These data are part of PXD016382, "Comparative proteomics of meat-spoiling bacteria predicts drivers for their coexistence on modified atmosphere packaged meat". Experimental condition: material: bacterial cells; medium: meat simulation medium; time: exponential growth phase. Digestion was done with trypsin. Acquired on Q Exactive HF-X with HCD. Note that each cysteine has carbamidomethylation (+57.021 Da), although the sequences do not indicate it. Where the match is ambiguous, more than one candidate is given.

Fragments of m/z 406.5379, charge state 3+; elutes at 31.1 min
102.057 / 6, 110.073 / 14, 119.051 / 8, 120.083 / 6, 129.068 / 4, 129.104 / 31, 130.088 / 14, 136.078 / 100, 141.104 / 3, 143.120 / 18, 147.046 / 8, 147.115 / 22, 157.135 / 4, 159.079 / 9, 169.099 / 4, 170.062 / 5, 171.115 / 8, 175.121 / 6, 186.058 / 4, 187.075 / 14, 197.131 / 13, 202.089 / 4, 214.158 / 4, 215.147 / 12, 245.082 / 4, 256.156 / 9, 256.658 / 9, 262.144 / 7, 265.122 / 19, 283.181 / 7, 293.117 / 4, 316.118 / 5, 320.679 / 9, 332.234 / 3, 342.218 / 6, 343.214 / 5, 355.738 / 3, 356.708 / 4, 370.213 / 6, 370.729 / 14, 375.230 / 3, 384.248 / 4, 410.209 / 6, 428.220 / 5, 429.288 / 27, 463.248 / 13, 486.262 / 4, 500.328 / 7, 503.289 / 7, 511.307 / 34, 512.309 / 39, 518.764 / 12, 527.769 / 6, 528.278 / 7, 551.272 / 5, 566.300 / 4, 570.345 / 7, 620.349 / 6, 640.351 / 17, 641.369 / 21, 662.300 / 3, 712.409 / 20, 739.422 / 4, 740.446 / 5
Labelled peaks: {"y1+ +K": 147.115, "y2+ +D": 262.144, "y3+ +L": 375.230, "y4+ +Q": 503.289, "y5+ +H": 640.351, "y5++": 320.679, "y6+ +V": 739.422, "y6++": 370.213, "y8++ +DA": 463.248, "y9++ +E": 527.769, "b2+ +YE": 293.117, "y1-H2O+": 129.104, "y1-NH3+": 130.088, "y4-NH3+": 486.262, "y9-H2O++": 518.764, "a2+": 265.122, "int. EDA": 316.118, "immonium E": 102.057, "immonium H": 110.073, "immonium Y": 136.078}
Call: YEDAVHQLDK - confident
PTMs: none
Mass error: +16.0 ppm
Bond coverage: 8 of 9
From protein: Endonuclease MutS2 (mutSB, A0A1D2L830)
Protein positions: 716-725
Organism: Brochothrix thermosphacta
Order not fixed by the main ion series: D3-A4